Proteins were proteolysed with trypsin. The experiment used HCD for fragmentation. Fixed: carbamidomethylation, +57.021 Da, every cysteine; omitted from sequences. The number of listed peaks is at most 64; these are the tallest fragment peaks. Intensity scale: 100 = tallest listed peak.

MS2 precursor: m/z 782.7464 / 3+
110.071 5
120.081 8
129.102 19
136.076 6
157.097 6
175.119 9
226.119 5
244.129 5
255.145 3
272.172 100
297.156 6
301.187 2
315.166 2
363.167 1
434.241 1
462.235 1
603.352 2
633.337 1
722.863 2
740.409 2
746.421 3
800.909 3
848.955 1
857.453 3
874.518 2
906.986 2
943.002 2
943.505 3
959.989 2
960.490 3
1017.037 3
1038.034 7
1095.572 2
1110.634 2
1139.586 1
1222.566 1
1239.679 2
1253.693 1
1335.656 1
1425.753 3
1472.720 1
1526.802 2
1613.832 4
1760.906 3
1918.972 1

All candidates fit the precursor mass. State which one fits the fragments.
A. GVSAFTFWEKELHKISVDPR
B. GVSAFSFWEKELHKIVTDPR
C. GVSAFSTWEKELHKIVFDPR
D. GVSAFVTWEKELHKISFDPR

Pick C, GVSAFSTWEKELHKIVFDPR.

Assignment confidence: high
Labelled peaks:
110.07 Imm-H
120.08 Imm-F
129.10 a2
157.10 b2
175.12 y1
226.12 b3-18
244.13 b3
255.15 y2-17
272.17 y2
297.16 b4-18
315.17 b4
434.24 a5
462.24 b5
633.34 y5
746.42 y6
800.91 b14^2+
848.96 y13^2+
857.45 b15^2+
874.52 y7
906.99 b16^2+
943.00 y15^2+
943.51 y15^2+ isotope
1038.03 b18^2+
1095.57 y18^2+
1222.57 b11
1253.69 y10
1335.66 b12
1472.72 b13